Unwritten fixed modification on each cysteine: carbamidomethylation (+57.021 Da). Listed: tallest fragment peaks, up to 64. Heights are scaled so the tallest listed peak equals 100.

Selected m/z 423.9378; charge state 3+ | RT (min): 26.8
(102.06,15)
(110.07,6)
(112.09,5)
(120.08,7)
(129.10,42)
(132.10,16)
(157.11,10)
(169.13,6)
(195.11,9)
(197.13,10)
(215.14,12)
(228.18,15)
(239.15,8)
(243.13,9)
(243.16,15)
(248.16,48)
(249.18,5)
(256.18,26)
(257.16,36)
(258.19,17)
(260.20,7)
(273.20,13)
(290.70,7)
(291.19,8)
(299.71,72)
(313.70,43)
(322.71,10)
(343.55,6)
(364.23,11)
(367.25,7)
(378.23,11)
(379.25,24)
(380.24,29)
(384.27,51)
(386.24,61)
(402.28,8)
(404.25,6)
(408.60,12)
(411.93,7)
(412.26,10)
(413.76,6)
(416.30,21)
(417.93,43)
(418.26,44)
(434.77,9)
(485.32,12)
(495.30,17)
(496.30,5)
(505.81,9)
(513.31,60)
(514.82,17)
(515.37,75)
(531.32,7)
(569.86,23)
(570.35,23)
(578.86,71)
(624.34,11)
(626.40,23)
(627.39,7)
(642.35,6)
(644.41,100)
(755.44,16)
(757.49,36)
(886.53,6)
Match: RVKELEVRKL, firm, 99%
Modifications: none
Formula: C56H104N18O15
Precursor error: -1.0 ppm
Bond coverage: 8 of 9
Protein: NADH dehydrogenase [ubiquinone] 1 beta subcomplex subunit 5, mitochondrial (NDUFB5, O43674)
Organism: Homo sapiens
Stretches of unproven order: R1-V2
Fragment ions: 102.06 immonium E | 112.09 immonium R-NH3 | 120.08 b2-NH3++ | 132.10 y1 | 215.14 int EL-CO | 228.18 a2 | 239.15 b2-NH3 | 243.13 int EL | 248.16 b4-H2O++ | 256.18 b2 | 257.16 b4++ | 258.19 y4++ | 260.20 y2 | 313.70 b5++ | 322.71 y5++ | 367.25 b3-NH3 | 378.23 b6++ | 379.25 y6++ | 384.27 b3 | 416.30 y3 | 417.93 p-H2O+++ | 418.26 p-NH3+++ | 434.77 y7-H2O++ | 485.32 a4 | 495.30 b4-H2O | 505.81 b8++ | 513.31 b4 | 515.37 y4 | 569.86 b9++ | 570.35 b9++ 13C | 626.40 b5 | 627.39 y5-NH3 | 644.41 y5 | 755.44 b6 | 757.49 y6 | 886.53 y7

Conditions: Source organism: Homo sapiens. Experimental condition: material: prefrontal cortex, sarkosyl-insoluble filament extract; clinical group: FTLD-TDP type C; extract: sarkosyl-insoluble, chymotrypsin digest; fraction: 3. Protein digestion was performed with chymotrypsin. MS2 spectra: HCD, acquired on Q Exactive Plus.